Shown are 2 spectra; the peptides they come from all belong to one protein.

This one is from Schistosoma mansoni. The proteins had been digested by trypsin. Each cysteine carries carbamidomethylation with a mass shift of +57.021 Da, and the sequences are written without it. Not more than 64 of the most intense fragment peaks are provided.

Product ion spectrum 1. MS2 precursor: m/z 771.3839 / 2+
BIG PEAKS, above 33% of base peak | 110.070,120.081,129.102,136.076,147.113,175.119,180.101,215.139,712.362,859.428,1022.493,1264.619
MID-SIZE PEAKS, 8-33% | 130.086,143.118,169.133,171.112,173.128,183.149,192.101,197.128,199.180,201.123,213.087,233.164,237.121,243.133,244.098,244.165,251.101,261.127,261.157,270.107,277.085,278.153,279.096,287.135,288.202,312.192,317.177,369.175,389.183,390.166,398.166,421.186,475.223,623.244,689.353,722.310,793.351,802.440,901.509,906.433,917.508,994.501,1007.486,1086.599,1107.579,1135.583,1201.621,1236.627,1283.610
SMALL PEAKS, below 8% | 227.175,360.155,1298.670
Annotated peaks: 147.113 is y1+ +K; 278.153 is y2+ +M; 712.362 is b6+; 859.428 is b7+ +F; 1022.493 is b8+ +Y; 1135.583 is b9+ +I; 1264.619 is b10+ +E; 129.102 is y1-H2O+; 130.086 is y1-NH3+; 261.127 is y2-NH3+; 389.183 is y3-H2O+; 390.166 is y3-NH3+; 994.501 is a8+; 1107.579 is a9+; 1236.627 is a10+; 360.155 is internal PDF; 120.081 is immonium F; 136.076 is immonium Y
Best hit: LRETPDFYIEMK
ID confidence: 0.90
Runners-up: LERTPDFYIEMK [0.05]
Two adjacent residues could be the other way round.
Likely co-fragmented peptide: LM(ox)EFTLAVSDCNK [z=2] - 261.157 is y2+; 421.186 is y3+; 623.244 is y5+; 722.310 is y6+; 793.351 is y7+; 906.433 is y8+; 1007.486 is y9+

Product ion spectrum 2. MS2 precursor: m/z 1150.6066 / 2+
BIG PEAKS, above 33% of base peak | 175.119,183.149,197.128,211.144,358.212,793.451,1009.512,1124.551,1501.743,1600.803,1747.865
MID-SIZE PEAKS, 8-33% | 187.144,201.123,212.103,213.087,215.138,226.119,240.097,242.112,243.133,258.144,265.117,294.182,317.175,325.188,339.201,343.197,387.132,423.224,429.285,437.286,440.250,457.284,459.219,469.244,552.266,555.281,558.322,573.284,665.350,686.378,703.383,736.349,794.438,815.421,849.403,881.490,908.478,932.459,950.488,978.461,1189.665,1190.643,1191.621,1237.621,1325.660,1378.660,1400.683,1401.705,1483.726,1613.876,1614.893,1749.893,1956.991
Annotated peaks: 423.224 is y3+ +FEK; 552.266 is y4+ +E; 665.350 is y5+ +I; 793.451 is y6+ +K; 908.478 is y7+ +D; 1009.512 is y8+ +T; 1124.551 is y9+ +D; 1237.621 is y10+ +L; 1400.683 is y11+ +Y; 1501.743 is y12+ +T; 1600.803 is y13+ +V; 1747.865 is y14+ +F; 215.138 is b2+ +LT; 343.197 is b3+ +Q; 440.250 is b4+ +P; 258.144 is y2-H2O+; 1483.726 is y12-H2O+; 197.128 is b2-H2O+; 325.188 is b3-H2O+; 187.144 is a2+; 183.149 is internal PI-CO; 201.123 is internal VT; 211.144 is internal PI; 226.119 is internal QP; 243.133 is internal IE; 265.117 is internal TY; 339.201 is internal QPI; 358.212 is internal PIF; 457.284 is internal PIFV
Best hit: LTQPIFVTYLDTDKIEFEK
ID confidence: 0.99
Runners-up: none

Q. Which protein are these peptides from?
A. ANK_REP_REGION domain-containing protein (A0A3Q0KJ74).

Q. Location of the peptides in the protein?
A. LRETPDFYIEMK (117-128), LTQPIFVTYLDTDKIEFEK (247-265).

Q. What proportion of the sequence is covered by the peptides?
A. Together they cover 31 out of 685 residues (5%).